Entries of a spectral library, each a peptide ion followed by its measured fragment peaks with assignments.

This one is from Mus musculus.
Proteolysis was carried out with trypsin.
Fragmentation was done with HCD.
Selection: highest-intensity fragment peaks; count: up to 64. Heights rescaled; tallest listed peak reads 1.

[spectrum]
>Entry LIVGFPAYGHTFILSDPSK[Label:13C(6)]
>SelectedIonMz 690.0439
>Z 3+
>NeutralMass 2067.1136
MZ        Relative  ion
110.072   0.049     Imm-H
120.081   0.384     Imm-F
129.102   0.055     int. VG-CO
135.122   0.102     y1-H2O+
136.076   0.038     Imm-Y
136.107   0.047     y1-NH3+
141.102   0.058     int. PA-CO
153.133   0.126     y1+
157.097   0.039     int. VG
169.097   0.108     int. PA
173.129   0.033     int. LS-CO
177.102   0.040
185.092   0.048     int. PS
185.164   0.075     int. IV-CO
186.123   0.034
199.180   1.000     a2+
201.123   0.045     int. LS
213.160   0.038     int. IV
227.175   0.472     b2+
240.164   0.109     y2+
270.181   0.036     int. IVG
302.150   0.033     int. GFP
304.165   0.077     int. VGF
305.572   0.049
318.181   0.033
319.206   0.054     y3-H2O+
332.160   0.030     int. PAY
337.217   0.659     y3+
389.182   0.028     int. PAYG
389.254   0.033
452.244   0.049     y4+
498.246   0.027
526.242   0.037     int. PAYGH
529.308   0.040
539.276   0.070     y5+
600.345   0.026
626.398   0.029
649.342   0.056
652.361   0.064     y6+
685.856   0.041     y12++
721.375   0.027     y13++
748.413   0.049     y7-NH3+
760.895   0.064     y14-H2O++
765.443   0.036     y7+
769.899   0.324     y14++
770.401   0.343     y14++ iso1
774.354   0.028
836.535   0.046
843.434   0.033     y15++
871.944   0.030     y16++
872.448   0.046     y16++ iso1
887.439   0.050
893.552   0.059
912.515   0.056     y8+
921.481   0.043     y17++
921.982   0.059     y17++ iso1
1013.559  0.076     y9+
1150.619  0.043     y10+
1202.583  0.075
1207.638  0.082     y11+
1370.697  0.044     y12+
1441.735  0.026     y13+
1505.736  0.029
1538.795  0.034     y14+
How sure: 99%

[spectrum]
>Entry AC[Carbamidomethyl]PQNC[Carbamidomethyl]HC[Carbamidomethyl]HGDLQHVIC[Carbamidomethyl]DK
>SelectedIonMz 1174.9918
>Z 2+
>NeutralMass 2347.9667
MZ        Relative  ion
110.072   0.160     Imm-H
130.505   0.116
226.119   0.179     int. PQ
232.075   0.146     b2+
262.140   0.166     y2+
266.125   0.098     int. QH
340.161   0.133     int. PQN
422.170   0.769     y3+
500.193   0.085     int. C[Carbamidomethyl]PQN
535.255   0.918     y4+
634.323   0.318     y5+
652.322   0.105
653.326   0.126
654.326   0.150
668.326   0.081
728.802   0.119
742.798   0.230
752.364   0.117
753.367   0.173     y6-H2O+
771.382   0.375     y6+
789.803   0.125     b13++
792.333   0.233
843.390   0.123
844.334   0.218
848.875   0.115
858.333   0.414     b14++
868.317   0.127     b7+
893.868   0.182
907.867   0.300     b15++
908.457   0.115
909.455   0.315
946.900   0.123     y15++
964.408   0.233     b16++
986.404   0.261
1012.530  0.240     y8+
1020.491  0.099
1028.348  0.110     b8+
1028.468  0.183
1037.515  0.143
1044.426  0.078     b17++
1046.479  0.129
1050.453  0.121     y17-H2O++
1050.947  0.221     y17-NH3++
1059.456  1.000     y17++
1101.937  0.293     b18++
1106.389  0.105
1110.941  0.108
1118.498  0.080
1129.483  0.084
1139.551  0.109
1156.564  0.196
1165.408  0.129     b9+
1165.984  0.151     precursor-H2O++
1166.481  0.328     precursor-NH3++
1184.574  0.197     y10+
1321.631  0.147     y11+
1337.457  0.216     b11+
1347.532  0.089
1450.541  0.078     b12+
1481.659  0.108     y12+
1578.599  0.172     b13+
1618.717  0.092     y13+
1715.660  0.131     b14+
1814.728  0.110     b15+
How sure: 99%

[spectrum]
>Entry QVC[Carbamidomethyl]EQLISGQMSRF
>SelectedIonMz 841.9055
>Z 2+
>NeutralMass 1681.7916
MZ        Relative  ion
101.071   0.088     a1+
104.053   0.067     Imm-M
110.072   0.052
115.087   0.038
120.081   0.073     Imm-F
129.066   0.038
129.102   0.075
130.086   0.037
133.043   0.260     Imm-C(cam)
138.091   0.034
147.113   0.063
155.118   0.070
171.076   0.041
182.129   0.187
183.113   0.263
186.087   0.036     int. GQ
199.071   0.101
200.139   0.600     a2+
210.124   0.146     b2-H2O+
211.108   0.067     b2-NH3+
217.082   0.039
228.134   0.305     b2+
240.098   0.036     int. EQ-H2O
242.149   0.036     int. QL
258.108   0.055     int. EQ
260.106   0.064     int. VC[Carbamidomethyl]
262.086   0.046     int. C[Carbamidomethyl]E-CO
290.080   0.255     int. C[Carbamidomethyl]E
305.572   0.052
307.107   0.044
322.187   0.065     y2+
359.174   0.037
370.154   0.088     b3-H2O+
371.138   0.343     b3-NH3+
388.165   0.074     b3+
400.128   0.090     int. C[Carbamidomethyl]EQ-H2O
409.172   0.055
409.219   0.121     y3+
418.139   0.300     int. C[Carbamidomethyl]EQ
499.198   0.070     b4-H2O+
500.180   0.154     b4-NH3+
517.207   0.110     b4+
531.223   0.084     int. C[Carbamidomethyl]EQL
540.260   0.126     y4+
627.254   0.085     b5-H2O+
628.240   0.130     b5-NH3+
645.264   0.039     b5+
665.307   0.045
668.320   0.045     y5+
725.340   0.301     y6+
740.338   0.067     b6-H2O+
741.323   0.158     b6-NH3+
758.349   0.044     b6+
759.360   0.050     b13++
795.347   0.039     y7-NH3+
812.372   1.000     y7+
819.974   0.041
832.897   0.403     precursor-H2O++
925.456   0.656     y8+
1038.538  0.394     y9+
1149.573  0.056     y10-NH3+
1166.598  0.211     y10+
1295.641  0.171     y11+
1455.672  0.321     y12+
How sure: 99%

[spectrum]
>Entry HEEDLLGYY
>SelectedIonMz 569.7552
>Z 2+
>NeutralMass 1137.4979
MZ        Relative  ion
101.071   0.080
102.055   0.056     Imm-E
102.092   0.183
110.071   0.200     Imm-H
119.049   0.059
120.081   0.140
129.102   0.119
135.122   0.120
136.076   1.000     Imm-Y
136.106   0.044
147.113   0.026
153.133   0.077
157.133   0.030
159.092   0.068
165.054   0.151
165.102   0.028
166.086   0.048
173.128   0.291
175.119   0.033
178.053   0.027
182.081   0.224     y1+
183.112   0.051
183.149   0.062
193.097   0.118
197.129   0.028
201.123   0.182
211.144   0.029
213.888   0.047
216.098   0.054
221.092   0.027
224.169   0.032
229.118   0.096
242.150   0.030
243.133   0.033
246.155   0.045
249.159   0.051
263.138   0.118
267.108   0.064     b2+
276.134   0.051
277.118   0.055
294.146   0.049
305.574   0.048
317.189   0.050
331.186   0.029
337.253   0.029
344.145   0.030
345.144   0.054     y2+
398.720   0.040
477.209   0.030
493.166   0.031     b4-H2O+
506.297   0.051
511.178   0.101     b4+
548.281   0.032
596.268   0.039     a5+
624.261   0.123     b5+
661.365   0.050
681.281   0.041
681.428   0.030
737.346   0.033     b6+
760.433   0.032
794.366   0.134     b7+
909.531   0.034
929.432   0.027
1024.566  0.059
How sure: 99%

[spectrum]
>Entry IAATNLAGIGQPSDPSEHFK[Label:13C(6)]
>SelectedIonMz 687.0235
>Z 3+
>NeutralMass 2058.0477
MZ        Relative  ion
101.071   0.183     Imm-Q
110.072   0.153     Imm-H
120.081   0.141     Imm-F
129.066   0.089     int. AG
129.102   0.248
133.043   0.092
135.122   0.111     y1-H2O+
136.076   0.133
143.118   0.189     int. GI-CO
153.133   0.103     y1+
157.097   0.091     int. PS-CO
157.133   0.697     a2+
171.113   0.162     int. GI
173.128   0.110
175.119   0.161
185.092   0.090     int. PS
185.128   0.933     b2+
186.087   0.170     int. GQ
197.128   0.114
199.180   0.111
201.123   0.153
216.098   0.150     int. TN
228.134   0.152     int. NL
242.150   0.188     int. LAG
256.165   0.119     b3+
262.151   0.117
284.160   0.139
287.135   0.121     int. ATN
298.212   0.136
299.171   0.156     int. NLA
300.118   0.179     int. PSD
300.202   0.105     y2+
305.568   0.208
356.193   0.123     int. NLAG
375.697   0.113     y6++
400.218   0.101     int. ATNL
437.259   0.212     y3+
454.227   0.104     b5-NH3+
462.230   0.102
471.256   0.168     b5+
525.253   0.356     y9++
577.257   0.141
598.259   0.122     int. PSEHF
681.677   0.112
690.342   0.131
695.376   0.131     b8-NH3+
712.398   0.158     b8+
750.386   1.000     y6+
759.870   0.092
760.370   0.158
796.874   0.289
803.425   0.129
818.400   0.088
824.400   0.113
834.427   0.097
865.411   0.134     y7+
881.442   0.124
909.942   0.088
931.483   0.133
932.476   0.142
952.445   0.145     y8+
974.491   0.102
1049.499  0.851     y9+
1234.581  0.203     y11+
How sure: 99%